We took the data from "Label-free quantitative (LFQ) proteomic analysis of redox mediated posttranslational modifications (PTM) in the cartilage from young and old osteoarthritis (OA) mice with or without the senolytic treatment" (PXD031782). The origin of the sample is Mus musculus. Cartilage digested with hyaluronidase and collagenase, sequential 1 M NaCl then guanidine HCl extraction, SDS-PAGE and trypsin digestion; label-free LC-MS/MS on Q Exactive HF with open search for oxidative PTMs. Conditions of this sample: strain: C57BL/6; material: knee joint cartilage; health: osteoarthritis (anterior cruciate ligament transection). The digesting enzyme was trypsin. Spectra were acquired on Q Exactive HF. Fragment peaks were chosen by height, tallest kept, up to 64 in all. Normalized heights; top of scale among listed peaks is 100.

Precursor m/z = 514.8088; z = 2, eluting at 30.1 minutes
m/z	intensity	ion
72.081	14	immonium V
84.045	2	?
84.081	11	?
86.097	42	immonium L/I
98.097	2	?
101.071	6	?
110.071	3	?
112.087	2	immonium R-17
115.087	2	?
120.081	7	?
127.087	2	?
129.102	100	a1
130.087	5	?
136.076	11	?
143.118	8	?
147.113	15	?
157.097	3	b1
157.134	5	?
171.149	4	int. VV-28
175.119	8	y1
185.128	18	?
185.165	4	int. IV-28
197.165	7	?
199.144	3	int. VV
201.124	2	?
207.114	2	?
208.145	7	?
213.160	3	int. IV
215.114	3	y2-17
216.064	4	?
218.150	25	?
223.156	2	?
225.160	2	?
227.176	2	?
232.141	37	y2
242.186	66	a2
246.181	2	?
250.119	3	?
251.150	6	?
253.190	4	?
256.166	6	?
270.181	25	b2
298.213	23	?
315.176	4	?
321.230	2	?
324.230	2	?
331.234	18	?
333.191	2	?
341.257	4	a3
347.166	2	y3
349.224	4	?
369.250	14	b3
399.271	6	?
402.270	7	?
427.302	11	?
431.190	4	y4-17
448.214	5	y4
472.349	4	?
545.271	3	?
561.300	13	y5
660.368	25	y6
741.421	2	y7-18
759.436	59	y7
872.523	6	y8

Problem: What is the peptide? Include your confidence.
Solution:
  (+57.02)-VIVVITDGR (0.85)
  other (0.15)

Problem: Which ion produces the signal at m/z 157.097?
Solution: The signal at m/z 157.097 corresponds to b1, namely the first residue (V), charge 1+.

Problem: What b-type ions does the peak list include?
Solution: b1, b2 and b3.

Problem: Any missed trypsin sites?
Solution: No, none.

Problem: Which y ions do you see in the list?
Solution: y1, y2, y3, y4, y5, y6, y7 and y8.